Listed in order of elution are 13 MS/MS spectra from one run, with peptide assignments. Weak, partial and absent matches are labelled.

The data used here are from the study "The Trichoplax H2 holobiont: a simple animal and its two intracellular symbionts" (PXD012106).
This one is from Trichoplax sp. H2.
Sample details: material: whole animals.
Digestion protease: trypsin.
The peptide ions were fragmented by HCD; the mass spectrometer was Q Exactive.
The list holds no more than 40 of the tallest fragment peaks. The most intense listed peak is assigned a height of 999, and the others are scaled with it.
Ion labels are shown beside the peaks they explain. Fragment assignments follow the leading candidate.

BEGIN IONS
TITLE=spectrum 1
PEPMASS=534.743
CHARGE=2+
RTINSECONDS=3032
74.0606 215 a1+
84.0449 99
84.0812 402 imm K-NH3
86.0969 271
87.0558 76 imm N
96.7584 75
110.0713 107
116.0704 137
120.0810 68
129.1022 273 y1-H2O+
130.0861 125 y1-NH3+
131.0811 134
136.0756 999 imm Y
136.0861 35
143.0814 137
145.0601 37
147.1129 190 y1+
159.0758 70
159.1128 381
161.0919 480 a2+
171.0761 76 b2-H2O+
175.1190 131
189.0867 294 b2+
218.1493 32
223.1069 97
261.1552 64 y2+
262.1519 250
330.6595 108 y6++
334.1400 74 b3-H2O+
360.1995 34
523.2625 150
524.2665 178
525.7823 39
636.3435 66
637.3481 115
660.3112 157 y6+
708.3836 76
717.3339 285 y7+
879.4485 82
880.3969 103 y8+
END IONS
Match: TSYGPNGMNK (confidence 0.99)
PTMs: none
Backbone bonds with an ion: 5 of 9

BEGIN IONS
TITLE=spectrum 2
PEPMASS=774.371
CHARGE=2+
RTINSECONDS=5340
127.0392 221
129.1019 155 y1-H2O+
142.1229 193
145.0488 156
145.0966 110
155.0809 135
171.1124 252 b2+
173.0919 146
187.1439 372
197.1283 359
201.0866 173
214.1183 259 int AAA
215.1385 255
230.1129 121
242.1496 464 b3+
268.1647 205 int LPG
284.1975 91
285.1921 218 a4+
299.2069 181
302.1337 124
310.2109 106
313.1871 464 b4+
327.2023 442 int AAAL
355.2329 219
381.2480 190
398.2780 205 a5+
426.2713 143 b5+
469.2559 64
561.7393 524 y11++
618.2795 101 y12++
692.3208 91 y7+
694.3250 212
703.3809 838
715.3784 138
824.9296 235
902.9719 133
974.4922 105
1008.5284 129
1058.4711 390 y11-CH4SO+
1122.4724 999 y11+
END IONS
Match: VAAALPGM[Oxidation]ESAQDSGK (confidence 0.90)
PTMs: oxidation on M8
Backbone bonds with an ion: 5 of 15

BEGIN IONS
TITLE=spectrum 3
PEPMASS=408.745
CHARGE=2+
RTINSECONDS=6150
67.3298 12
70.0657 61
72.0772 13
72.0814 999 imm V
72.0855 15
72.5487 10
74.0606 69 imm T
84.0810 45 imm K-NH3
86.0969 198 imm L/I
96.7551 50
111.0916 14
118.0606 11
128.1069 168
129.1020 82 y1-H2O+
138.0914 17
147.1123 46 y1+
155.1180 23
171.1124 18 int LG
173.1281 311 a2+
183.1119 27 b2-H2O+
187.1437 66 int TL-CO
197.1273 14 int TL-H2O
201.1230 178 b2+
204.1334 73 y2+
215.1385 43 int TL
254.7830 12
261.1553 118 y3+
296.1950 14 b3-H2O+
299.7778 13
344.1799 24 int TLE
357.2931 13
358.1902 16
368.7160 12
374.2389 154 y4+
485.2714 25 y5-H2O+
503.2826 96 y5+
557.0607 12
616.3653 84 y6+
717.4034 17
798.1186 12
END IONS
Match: VTLELGGK (confidence 0.85) / ISLELGGK (confidence 0.10)
More than one sequence is compatible with the scan.
PTMs: none
Backbone bonds with an ion: 6 of 7

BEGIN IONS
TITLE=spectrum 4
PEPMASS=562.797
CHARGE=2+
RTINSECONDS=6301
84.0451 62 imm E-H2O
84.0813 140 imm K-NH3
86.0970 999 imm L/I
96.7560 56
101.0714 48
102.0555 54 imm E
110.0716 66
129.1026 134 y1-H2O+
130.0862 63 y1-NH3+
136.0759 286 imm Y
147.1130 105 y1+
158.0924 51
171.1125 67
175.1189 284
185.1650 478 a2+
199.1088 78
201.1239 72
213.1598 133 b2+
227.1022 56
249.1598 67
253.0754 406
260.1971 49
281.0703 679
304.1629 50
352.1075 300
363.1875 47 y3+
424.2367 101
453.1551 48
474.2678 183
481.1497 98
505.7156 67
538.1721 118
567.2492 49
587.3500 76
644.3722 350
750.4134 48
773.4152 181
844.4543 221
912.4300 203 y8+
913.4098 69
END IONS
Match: IVGSELYSEK (confidence 0.45)

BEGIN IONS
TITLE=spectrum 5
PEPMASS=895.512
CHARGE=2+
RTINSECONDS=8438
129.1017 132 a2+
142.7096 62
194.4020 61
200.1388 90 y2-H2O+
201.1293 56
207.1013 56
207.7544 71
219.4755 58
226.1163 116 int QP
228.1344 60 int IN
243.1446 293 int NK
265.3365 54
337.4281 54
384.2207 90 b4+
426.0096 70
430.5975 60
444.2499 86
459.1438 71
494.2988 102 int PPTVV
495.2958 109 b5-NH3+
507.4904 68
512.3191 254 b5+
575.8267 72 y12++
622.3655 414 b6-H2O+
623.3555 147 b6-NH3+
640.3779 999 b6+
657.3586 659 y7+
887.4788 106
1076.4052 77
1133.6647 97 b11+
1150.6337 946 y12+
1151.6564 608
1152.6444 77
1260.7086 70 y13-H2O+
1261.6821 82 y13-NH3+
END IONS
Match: VGINKQPPTVVPGGDLAK (confidence 0.60)

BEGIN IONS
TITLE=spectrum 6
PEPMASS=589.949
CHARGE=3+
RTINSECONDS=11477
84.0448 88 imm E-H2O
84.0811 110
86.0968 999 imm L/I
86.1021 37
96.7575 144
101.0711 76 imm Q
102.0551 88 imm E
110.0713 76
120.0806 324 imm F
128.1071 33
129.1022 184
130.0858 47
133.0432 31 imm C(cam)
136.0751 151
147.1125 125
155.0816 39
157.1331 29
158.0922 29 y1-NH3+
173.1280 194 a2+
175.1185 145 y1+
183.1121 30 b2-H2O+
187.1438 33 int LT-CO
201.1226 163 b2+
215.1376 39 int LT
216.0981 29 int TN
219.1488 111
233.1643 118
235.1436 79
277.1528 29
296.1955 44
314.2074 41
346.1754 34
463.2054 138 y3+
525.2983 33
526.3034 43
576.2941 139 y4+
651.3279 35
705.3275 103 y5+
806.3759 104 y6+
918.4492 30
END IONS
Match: VTNGFSGADLTEIC[Carbamidomethyl]QR (confidence 0.90)
PTMs: carbamidomethylation on C14
Backbone bonds with an ion: 6 of 15

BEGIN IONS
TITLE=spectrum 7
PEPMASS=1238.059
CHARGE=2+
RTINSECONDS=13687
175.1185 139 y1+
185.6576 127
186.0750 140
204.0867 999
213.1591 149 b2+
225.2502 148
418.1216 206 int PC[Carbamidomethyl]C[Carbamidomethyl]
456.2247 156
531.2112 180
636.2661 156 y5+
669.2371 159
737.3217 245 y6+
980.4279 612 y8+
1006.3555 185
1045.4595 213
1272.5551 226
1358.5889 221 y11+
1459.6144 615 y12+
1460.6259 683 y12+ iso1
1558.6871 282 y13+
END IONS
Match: LVSSPC[Carbamidomethyl]C[Carbamidomethyl]IVTSQYGWTANM[Oxidation]ER (confidence 0.90)
PTMs: carbamidomethylation on C6, carbamidomethylation on C7 and oxidation on M19
Backbone bonds with an ion: 8 of 20

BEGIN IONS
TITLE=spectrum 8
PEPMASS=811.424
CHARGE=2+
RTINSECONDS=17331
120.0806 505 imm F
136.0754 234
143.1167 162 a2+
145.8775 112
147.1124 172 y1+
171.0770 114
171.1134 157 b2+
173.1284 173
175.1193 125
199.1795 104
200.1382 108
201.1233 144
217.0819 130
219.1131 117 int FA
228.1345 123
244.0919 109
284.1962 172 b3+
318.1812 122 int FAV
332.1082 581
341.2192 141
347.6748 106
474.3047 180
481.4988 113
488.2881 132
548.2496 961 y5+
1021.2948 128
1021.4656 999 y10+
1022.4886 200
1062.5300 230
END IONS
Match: GILFAVPGAFTPGC[Carbamidomethyl]SK (confidence 0.80)

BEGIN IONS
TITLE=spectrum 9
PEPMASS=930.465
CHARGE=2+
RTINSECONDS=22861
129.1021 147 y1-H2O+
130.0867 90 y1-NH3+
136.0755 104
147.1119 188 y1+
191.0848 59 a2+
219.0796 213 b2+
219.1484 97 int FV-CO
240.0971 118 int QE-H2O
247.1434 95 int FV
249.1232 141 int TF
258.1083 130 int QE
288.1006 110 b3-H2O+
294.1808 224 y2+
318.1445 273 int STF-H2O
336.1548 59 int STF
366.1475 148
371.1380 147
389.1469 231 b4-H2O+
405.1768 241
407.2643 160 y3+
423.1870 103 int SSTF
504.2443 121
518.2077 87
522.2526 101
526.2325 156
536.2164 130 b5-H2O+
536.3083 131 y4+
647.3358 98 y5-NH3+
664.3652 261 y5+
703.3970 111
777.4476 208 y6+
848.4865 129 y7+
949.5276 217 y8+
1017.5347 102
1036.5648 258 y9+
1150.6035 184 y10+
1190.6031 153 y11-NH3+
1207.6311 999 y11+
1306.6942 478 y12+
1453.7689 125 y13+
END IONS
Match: MSSTFVGNSTAIQELFK (confidence 0.99)
PTMs: none
Backbone bonds with an ion: 14 of 16

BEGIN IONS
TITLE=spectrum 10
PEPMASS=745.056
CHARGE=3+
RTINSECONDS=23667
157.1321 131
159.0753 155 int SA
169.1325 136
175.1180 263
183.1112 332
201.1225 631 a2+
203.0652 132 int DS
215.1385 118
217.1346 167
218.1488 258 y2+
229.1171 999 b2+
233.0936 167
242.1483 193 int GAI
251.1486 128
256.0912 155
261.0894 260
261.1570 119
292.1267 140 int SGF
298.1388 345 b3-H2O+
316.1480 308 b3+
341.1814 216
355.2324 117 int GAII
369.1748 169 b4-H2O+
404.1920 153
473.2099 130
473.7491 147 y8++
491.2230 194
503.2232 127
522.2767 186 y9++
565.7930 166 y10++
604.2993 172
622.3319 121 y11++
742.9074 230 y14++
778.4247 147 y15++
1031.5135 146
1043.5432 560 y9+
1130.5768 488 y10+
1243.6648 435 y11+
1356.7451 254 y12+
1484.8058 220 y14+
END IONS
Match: IDSASGFAGAIISPHYDSLLAK (confidence 0.90)
PTMs: none
Backbone bonds with an ion: 10 of 21

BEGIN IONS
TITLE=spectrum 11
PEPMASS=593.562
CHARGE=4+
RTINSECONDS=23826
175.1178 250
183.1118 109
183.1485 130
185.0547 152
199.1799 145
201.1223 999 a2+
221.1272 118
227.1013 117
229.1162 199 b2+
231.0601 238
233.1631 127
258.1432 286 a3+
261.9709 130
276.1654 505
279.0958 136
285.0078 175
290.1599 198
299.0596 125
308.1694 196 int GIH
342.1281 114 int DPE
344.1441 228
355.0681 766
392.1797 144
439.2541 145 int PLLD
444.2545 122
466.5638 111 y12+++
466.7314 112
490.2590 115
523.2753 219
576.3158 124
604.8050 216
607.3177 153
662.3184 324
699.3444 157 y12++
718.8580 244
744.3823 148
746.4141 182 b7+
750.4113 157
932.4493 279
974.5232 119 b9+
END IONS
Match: DLGIHPLLDPEDVDVVRPDEK (confidence 0.60)
Looks chimeric with: DDLLDYISTHYTAPR (3+), giving y1+ at 175.1178, b2+ at 231.0601, b3+ at 344.1441, y4+ at 444.2545, y5+ at 607.3177, y8+ at 932.4493

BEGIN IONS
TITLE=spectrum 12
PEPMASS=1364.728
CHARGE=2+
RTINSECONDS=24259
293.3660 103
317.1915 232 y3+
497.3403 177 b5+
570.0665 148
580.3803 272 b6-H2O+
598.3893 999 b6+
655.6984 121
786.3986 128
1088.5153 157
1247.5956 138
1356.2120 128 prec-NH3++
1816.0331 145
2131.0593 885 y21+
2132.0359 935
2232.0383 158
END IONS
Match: KLAALTPGFTGADIANVC[Carbamidomethyl]NEAALIAAR (confidence 0.60)

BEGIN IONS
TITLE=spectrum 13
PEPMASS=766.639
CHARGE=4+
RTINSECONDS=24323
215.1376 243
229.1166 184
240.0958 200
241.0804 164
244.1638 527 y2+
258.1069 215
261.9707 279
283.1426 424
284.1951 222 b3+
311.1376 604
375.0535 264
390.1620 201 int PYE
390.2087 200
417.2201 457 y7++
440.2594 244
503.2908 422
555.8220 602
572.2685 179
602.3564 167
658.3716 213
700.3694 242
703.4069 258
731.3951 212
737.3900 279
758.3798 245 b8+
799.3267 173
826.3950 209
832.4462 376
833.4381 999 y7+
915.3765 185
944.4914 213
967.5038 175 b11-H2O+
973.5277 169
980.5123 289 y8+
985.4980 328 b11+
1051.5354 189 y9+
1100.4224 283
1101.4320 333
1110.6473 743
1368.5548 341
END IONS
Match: IGIIC[Carbamidomethyl]GSGLGGLADTLQEQEAFPYESIPK (confidence 0.90)
PTMs: carbamidomethylation on C5
Backbone bonds with an ion: 7 of 28